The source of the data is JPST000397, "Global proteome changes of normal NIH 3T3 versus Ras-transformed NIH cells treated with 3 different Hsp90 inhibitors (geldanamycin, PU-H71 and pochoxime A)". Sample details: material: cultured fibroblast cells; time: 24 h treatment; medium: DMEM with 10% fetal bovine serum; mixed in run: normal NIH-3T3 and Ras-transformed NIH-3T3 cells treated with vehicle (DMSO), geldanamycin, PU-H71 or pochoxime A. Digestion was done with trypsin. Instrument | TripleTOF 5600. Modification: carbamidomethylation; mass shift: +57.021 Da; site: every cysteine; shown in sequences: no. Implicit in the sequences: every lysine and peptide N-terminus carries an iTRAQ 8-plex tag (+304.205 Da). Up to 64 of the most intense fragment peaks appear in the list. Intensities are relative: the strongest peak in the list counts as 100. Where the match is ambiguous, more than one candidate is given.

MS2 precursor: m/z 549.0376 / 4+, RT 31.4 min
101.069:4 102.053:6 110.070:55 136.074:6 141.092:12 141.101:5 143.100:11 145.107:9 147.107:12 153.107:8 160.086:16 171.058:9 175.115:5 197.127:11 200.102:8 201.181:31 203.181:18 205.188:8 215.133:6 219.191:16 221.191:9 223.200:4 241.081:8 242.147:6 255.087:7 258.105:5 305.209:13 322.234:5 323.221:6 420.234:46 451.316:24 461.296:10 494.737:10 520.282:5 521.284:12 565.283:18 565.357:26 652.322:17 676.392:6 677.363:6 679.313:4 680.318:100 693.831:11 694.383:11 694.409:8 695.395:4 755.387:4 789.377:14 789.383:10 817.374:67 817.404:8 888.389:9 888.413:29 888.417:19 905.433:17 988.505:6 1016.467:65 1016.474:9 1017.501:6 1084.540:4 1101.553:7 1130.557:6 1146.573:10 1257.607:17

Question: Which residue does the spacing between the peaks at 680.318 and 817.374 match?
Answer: That is a gap of 137.056, so it matches histidine (H) (residue mass 137.059).

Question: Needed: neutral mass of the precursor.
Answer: 2192.121 Da, which is the difference m/z − 1.00728 multiplied by 4.

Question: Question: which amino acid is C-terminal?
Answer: K, that is, lysine.

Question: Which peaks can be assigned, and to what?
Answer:
451.316 y1
565.357 y2
694.409 y3
420.234 b1
680.318 b3
817.374 b4
888.417 b5
1016.474 b6
565.283 b7++
1257.607 b8
693.831 b9++
676.392 y3-H2O
677.363 y3-NH3
521.284 a2
652.322 a3
789.383 a4
200.102 int(AQ)
242.147 int(QL)
258.105 int(QE)
101.069 imm. Q
102.053 imm. E
110.070 imm. H
305.209 tag ion

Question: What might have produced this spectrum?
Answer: DEMHAQLQELENK
Probability: 99%

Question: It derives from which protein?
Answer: SUN domain-containing protein 2 (Sun2, Q8BJS4), residues 493 to 505; the same sequence is also encoded elsewhere (other genes: 1).

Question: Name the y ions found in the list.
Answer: y1, y2 and y3.

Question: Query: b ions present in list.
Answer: b1, b3, b4, b5, b6, b7, b8 and b9.